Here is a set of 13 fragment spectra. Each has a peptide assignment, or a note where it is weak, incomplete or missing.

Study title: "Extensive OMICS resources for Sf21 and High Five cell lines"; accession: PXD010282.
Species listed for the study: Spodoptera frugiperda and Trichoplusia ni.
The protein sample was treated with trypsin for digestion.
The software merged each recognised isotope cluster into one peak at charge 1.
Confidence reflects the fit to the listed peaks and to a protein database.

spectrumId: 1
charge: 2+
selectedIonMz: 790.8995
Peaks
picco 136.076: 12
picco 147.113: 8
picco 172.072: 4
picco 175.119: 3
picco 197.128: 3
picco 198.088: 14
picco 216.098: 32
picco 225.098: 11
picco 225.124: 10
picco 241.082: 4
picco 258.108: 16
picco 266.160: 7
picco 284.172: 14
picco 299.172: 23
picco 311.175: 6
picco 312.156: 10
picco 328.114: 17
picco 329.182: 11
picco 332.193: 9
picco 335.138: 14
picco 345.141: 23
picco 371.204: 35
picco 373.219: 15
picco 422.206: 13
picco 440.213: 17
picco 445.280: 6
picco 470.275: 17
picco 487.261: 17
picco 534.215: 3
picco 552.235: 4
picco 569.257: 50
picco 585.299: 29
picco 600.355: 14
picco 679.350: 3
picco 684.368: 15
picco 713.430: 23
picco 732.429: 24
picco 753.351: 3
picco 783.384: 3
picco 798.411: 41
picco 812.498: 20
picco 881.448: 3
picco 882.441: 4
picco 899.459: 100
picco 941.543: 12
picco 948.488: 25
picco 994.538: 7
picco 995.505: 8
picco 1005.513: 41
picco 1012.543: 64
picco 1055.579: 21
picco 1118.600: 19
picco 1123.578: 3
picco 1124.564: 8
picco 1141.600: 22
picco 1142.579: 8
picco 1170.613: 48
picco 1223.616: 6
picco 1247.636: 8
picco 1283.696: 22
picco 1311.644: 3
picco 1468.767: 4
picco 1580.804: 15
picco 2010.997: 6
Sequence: (-18.01)-ELSQELTNVDVSHK (75%); else something unlisted (25%)
Assigned peaks: 899.459 is y8 | 1012.543 is y9 | 569.257 is b5 | 798.411 is y7 | 371.204 is y3 | 216.098 is internal SQ | 585.299 is y5 | 345.141 is internal SQE | 440.213 is b4 | 470.275 is y4 | 258.108 is internal QE | 684.368 is y6 | 198.088 is internal SQ-H2O | 284.172 is y2 | 422.206 is b4-H2O | 329.182 is internal LSQ | 225.098 is internal SH | 312.156 is b3 | 225.124 is b2 | 1124.564 is y10-NH3 | 147.113 is y1 | 994.538 is y9-H2O | 266.160 is y2-H2O | 552.235 is b5-NH3 | 882.441 is y8-NH3 | 881.448 is y8-H2O | 197.128 is a2 | 1123.578 is y10-H2O | 783.384 is b7

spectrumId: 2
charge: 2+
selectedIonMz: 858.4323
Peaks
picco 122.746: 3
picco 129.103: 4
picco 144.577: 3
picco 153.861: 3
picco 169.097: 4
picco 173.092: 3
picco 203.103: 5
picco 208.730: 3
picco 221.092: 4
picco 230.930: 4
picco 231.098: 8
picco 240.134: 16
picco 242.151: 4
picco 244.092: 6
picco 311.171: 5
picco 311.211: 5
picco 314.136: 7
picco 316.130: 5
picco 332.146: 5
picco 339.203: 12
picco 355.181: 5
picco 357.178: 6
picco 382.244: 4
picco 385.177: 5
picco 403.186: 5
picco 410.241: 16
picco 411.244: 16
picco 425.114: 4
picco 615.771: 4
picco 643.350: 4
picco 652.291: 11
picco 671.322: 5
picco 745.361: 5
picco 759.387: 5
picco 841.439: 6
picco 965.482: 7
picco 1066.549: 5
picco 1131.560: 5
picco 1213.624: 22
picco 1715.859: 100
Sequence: TETAVFTLSIFNEDK via the M+1 peak (99%)
Assigned peaks: 1213.624 is y10 | 652.291 is y5 | 231.098 is b2 | 314.136 is b3-H2O | 965.482 is y8 | 203.103 is a2 | 1066.549 is y9 | 403.186 is b4 | 385.177 is b4-H2O | 332.146 is b3 | 129.103 is y1-H2O

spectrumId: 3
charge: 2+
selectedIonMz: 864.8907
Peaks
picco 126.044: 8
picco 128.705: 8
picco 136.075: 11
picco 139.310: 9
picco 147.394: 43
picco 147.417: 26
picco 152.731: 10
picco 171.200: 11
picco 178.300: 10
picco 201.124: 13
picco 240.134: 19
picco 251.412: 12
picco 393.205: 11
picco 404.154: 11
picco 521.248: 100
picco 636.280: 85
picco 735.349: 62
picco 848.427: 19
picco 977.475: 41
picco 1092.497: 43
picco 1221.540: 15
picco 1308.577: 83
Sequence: LSGYSEDEIVN(+0.98)QSMR (95%)
Assigned peaks: 521.248 is y4 | 636.280 is y5 | 1308.577 is y11 | 735.349 is y6 | 1092.497 is y9 | 977.475 is y8 | 848.427 is y7 | 240.134 is b3-H2O | 1221.540 is y10 | 201.124 is b2 | 136.075 is imm. Y

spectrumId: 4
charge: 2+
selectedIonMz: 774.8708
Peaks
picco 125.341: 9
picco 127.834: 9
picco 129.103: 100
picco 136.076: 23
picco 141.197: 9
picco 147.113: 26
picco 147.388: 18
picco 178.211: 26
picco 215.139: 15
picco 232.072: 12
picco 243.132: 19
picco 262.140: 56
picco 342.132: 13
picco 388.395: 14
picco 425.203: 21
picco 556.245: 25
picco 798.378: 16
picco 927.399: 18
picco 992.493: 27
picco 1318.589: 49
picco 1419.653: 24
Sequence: KTDYLELEMYDK via the M+1 peak (99%)
Assigned peaks: 129.103 is y1-H2O | 262.140 is y2 | 1318.589 is y10 | 992.493 is b8 | 147.113 is y1 | 556.245 is y4 | 1419.653 is y11 | 136.076 is imm. Y | 425.203 is y3 | 243.132 is internal LE | 798.378 is y6 | 215.139 is internal LE-CO

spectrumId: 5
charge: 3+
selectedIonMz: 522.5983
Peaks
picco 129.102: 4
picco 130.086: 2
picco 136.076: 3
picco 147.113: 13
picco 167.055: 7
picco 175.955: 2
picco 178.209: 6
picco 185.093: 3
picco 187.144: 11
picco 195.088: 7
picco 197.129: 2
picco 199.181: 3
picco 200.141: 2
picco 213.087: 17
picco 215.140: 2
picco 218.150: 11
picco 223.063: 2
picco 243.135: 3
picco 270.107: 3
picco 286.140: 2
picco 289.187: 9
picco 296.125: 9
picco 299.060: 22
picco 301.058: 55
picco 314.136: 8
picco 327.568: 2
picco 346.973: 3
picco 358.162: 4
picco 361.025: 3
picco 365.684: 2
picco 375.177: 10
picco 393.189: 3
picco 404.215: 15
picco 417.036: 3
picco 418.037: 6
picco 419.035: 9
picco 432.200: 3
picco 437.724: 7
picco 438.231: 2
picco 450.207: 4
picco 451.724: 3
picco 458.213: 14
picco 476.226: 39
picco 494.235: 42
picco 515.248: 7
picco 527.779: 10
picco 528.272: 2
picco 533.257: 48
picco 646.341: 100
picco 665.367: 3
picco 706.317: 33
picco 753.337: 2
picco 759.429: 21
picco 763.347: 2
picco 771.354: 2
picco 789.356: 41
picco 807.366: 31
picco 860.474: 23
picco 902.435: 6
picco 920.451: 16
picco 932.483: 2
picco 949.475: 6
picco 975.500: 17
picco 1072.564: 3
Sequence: HGPTTPDTLLEDAAK (99%)
Assigned peaks: 646.341 is y6 | 533.257 is y5 | 494.235 is b5 | 789.356 is b8-H2O | 476.226 is b5-H2O | 706.317 is b7 | 807.366 is b8 | 860.474 is y8 | 759.429 is y7 | 213.087 is internal PD | 975.500 is y9 | 920.451 is b9 | 404.215 is y4 | 147.113 is y1 | 218.150 is y2 | 187.144 is internal TL-CO | 527.779 is y10-H2O^2 | 375.177 is b4-H2O | 289.187 is y3 | 296.125 is internal TPD-H2O | 314.136 is internal TPD | 195.088 is b2 | 515.248 is y5-H2O | 902.435 is b9-H2O | 358.162 is internal LED | 129.102 is y1-H2O | 1072.564 is y10 | 451.724 is b9-H2O^2 | 393.189 is b4 | 243.135 is internal LE | 185.093 is internal PD-CO | 197.129 is internal TL-H2O | 215.140 is internal TL | 130.086 is y1-NH3 | 528.272 is y10-NH3^2 | 200.141 is y2-H2O

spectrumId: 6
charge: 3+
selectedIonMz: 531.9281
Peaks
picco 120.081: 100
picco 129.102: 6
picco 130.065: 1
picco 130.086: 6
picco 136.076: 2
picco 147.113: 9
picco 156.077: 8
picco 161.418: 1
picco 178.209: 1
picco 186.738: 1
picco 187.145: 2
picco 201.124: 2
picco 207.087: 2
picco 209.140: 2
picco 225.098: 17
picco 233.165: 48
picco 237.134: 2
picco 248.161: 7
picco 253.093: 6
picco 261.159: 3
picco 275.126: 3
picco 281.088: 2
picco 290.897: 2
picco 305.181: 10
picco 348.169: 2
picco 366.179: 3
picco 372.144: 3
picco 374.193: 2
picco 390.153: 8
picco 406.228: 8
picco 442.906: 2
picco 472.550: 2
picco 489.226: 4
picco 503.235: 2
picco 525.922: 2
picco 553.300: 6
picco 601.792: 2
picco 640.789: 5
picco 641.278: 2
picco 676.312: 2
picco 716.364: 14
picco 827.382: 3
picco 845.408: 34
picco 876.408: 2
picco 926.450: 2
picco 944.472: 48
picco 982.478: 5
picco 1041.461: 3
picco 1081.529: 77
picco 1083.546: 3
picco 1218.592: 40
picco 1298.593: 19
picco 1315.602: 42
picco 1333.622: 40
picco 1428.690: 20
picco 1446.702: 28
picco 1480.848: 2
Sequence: FLN(+0.98)HHVEYFTGTK (95%)
Assigned peaks: 120.081 is imm. F | 1081.529 is y9 | 233.165 is a2 | 944.472 is y8 | 1315.602 is y11-H2O | 1333.622 is y11 | 1218.592 is y10 | 845.408 is y7 | 1446.702 is y12 | 1428.690 is y12-H2O | 225.098 is internal N(+0.98)H-CO | 716.364 is y6 | 305.181 is y3 | 147.113 is y1 | 406.228 is y4 | 390.153 is internal N(+0.98)HH | 248.161 is y2 | 253.093 is internal N(+0.98)H | 130.086 is y1-NH3 | 129.102 is y1-H2O | 553.300 is y5 | 261.159 is b2 | 366.179 is b6-H2O^2 | 275.126 is internal HH | 1041.461 is b8 | 827.382 is y7-H2O | 503.235 is internal LN(+0.98)HH | 237.134 is internal HV | 926.450 is y8-H2O | 525.922 is parent-H2O^3 | 209.140 is internal HV-CO | 136.076 is imm. Y | 374.193 is internal HHV

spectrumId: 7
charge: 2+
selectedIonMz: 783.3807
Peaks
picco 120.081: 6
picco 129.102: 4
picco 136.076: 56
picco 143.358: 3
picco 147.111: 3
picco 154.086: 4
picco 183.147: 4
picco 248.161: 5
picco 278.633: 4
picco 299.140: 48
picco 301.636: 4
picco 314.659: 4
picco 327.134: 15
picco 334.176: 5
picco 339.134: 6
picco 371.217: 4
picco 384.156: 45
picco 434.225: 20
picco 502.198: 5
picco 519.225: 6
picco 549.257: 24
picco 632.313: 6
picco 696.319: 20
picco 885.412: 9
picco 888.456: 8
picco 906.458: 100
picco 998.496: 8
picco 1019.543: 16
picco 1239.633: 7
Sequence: YYGYLPIFN(+0.98)GETK (99%)
Assigned peaks: 906.458 is y8 | 136.076 is imm. Y | 299.140 is a2 | 384.156 is b3 | 549.257 is y5 | 696.319 is y6 | 434.225 is y4 | 1019.543 is y9 | 327.134 is b2 | 888.456 is y8-H2O | 1239.633 is y11 | 120.081 is imm. F | 248.161 is y2 | 334.176 is internal GYL | 129.102 is y1-H2O | 147.111 is y1

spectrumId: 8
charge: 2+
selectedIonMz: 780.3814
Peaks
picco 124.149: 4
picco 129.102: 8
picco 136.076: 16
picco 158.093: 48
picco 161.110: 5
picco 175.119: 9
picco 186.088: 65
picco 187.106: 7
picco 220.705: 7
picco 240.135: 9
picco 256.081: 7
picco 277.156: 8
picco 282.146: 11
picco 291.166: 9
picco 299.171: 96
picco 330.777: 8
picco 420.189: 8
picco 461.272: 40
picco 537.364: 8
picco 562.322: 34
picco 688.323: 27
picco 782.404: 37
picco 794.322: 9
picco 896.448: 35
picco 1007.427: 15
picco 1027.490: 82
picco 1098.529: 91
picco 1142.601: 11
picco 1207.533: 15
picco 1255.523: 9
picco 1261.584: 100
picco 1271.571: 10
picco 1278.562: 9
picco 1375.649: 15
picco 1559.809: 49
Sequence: NALYAMNGYTGLGSK (99%)
Assigned peaks: 1261.584 is y12 | 299.171 is b3 | 1098.529 is y11 | 1027.490 is y10 | 186.088 is b2 | 158.093 is a2 | 461.272 is y5 | 782.404 is y8 | 896.448 is y9 | 562.322 is y6 | 136.076 is imm. Y | 282.146 is b3-NH3 | 291.166 is y3 | 129.102 is y1-H2O | 277.156 is internal LY

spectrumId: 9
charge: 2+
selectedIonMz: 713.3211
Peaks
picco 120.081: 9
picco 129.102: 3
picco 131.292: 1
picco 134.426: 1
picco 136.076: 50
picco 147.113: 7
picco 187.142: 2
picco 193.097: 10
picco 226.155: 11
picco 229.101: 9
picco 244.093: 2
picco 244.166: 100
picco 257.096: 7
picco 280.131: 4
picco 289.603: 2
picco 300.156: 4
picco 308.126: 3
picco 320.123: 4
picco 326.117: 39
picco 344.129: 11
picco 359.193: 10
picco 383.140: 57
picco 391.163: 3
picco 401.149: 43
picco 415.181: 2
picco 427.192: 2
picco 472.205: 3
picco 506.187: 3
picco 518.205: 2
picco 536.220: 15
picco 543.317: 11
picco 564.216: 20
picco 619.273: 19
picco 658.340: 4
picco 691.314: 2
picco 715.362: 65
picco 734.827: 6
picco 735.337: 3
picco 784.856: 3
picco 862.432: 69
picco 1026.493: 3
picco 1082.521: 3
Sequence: C(+39.99)LSGYFGDALDPK (75%); else something unlisted (25%)
Assigned peaks: 244.166 is y2 | 862.432 is y8 | 715.362 is y7 | 383.140 is b4-H2O | 136.076 is imm. Y | 401.149 is b4 | 326.117 is b3-H2O | 564.216 is b5 | 536.220 is a5 | 344.129 is b3 | 226.155 is y2-H2O | 543.317 is y5 | 359.193 is y3 | 120.081 is imm. F | 229.101 is a2 | 257.096 is b2 | 147.113 is y1 | 320.123 is internal FGD | 300.156 is internal DAL | 658.340 is y6 | 129.102 is y1-H2O | 391.163 is internal FGDA | 308.126 is internal SGY | 1082.521 is y10 | 415.181 is internal DALD | 244.093 is internal GDA

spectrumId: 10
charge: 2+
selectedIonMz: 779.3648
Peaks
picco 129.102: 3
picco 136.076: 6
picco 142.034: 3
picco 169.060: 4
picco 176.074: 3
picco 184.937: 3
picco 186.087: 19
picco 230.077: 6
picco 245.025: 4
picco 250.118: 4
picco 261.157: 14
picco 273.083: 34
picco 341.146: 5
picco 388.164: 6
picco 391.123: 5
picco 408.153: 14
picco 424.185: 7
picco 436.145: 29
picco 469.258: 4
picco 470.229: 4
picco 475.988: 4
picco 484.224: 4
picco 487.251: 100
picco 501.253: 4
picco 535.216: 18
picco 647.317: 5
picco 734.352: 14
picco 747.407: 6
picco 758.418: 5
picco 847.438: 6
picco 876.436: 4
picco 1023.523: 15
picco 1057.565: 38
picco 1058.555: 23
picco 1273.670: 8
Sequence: (+43.01)-DNYVFEFIPENK (85%); else something unlisted (15%)
Assigned peaks: 487.251 is y4 | 273.083 is b2 | 436.145 is b3 | 535.216 is b4 | 1023.523 is y8 | 408.153 is a3 | 261.157 is y2 | 424.185 is internal FEF | 136.076 is imm. Y | 747.407 is y6 | 341.146 is internal PEN | 470.229 is y4-NH3 | 876.436 is y7 | 129.102 is y1-H2O

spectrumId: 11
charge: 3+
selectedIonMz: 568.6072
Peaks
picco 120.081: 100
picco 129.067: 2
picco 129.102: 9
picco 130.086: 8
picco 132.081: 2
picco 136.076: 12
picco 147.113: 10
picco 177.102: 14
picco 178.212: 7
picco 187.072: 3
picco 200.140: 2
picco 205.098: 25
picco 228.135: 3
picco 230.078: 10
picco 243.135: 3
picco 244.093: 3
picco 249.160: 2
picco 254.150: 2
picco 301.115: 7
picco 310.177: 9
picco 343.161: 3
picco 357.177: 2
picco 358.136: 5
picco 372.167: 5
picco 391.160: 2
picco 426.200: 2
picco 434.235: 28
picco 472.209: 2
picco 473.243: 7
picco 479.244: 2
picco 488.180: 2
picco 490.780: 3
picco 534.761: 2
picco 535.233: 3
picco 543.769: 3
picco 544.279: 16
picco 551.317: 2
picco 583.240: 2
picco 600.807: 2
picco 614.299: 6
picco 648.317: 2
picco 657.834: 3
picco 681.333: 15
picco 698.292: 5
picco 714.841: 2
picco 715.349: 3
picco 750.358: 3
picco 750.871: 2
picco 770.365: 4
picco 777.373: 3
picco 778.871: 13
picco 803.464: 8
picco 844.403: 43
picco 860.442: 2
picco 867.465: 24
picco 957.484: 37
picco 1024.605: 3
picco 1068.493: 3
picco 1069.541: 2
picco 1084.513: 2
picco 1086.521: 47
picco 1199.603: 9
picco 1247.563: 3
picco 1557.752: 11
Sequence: FGADNLEIYHAYYK (99%)
Assigned peaks: 120.081 is imm. F | 1086.521 is y8 | 844.403 is y6 | 957.484 is y7 | 205.098 is b2 | 544.279 is y4 | 681.333 is y5 | 177.102 is a2 | 778.871 is y13^2 | 136.076 is imm. Y | 230.078 is internal DN | 147.113 is y1 | 1199.603 is y9 | 310.177 is y2 | 129.102 is y1-H2O | 130.086 is y1-NH3 | 301.115 is internal ADN | 473.243 is y3 | 358.136 is internal GADN | 372.167 is internal YHA | 770.365 is y13-NH3^2 | 243.135 is internal LE | 543.769 is y8^2 | 535.233 is internal YHAY | 750.358 is y12^2 | 228.135 is internal NL | 244.093 is internal GAD | 187.072 is internal AD | 343.161 is internal DNL | 357.177 is internal NLE | 714.841 is y11^2 | 488.180 is b5-NH3 | 534.761 is y8-H2O^2 | 479.244 is y7^2 | 391.160 is b4 | 648.317 is y10-H2O^2 | 129.067 is internal GA | 200.140 is internal NL-CO

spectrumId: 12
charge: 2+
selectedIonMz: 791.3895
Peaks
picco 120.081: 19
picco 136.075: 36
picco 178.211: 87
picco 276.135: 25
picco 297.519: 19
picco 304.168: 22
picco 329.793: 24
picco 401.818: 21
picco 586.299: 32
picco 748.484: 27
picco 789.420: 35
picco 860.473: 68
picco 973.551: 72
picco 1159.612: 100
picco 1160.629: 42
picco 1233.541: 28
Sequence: AGFM(+15.99)GEIASVW(+31.99)PIR (40%); else something unlisted (60%)
Assigned peaks: 1159.612 is y10 | 973.551 is y8 | 860.473 is y7 | 789.420 is y6 | 586.299 is y4-NH3 | 276.135 is b3 | 120.081 is imm. F

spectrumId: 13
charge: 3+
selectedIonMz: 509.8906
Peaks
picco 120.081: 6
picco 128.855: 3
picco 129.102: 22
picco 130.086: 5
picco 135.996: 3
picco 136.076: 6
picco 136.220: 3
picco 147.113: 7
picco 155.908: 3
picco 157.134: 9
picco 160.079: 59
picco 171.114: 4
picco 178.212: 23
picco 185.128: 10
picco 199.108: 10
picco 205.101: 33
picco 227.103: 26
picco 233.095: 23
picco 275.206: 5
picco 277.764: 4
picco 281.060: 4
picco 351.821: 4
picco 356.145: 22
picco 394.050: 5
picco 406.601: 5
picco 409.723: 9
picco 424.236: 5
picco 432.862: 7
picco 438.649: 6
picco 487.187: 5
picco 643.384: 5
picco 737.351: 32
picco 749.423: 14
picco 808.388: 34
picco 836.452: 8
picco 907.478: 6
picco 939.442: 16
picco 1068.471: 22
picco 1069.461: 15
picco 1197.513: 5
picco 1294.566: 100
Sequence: MTPEEMASDEMKK via the M+1 peak (99%)
Assigned peaks: 1294.566 is y11 | 808.388 is y7 | 205.101 is a2 | 737.351 is y6 | 227.103 is internal PE | 233.095 is b2 | 1068.471 is y9 | 356.145 is internal PEE | 129.102 is y1-H2O | 199.108 is internal TP | 147.113 is y1 | 1197.513 is y10 | 130.086 is y1-NH3 | 487.187 is internal PEEM | 275.206 is y2 | 171.114 is internal TP-CO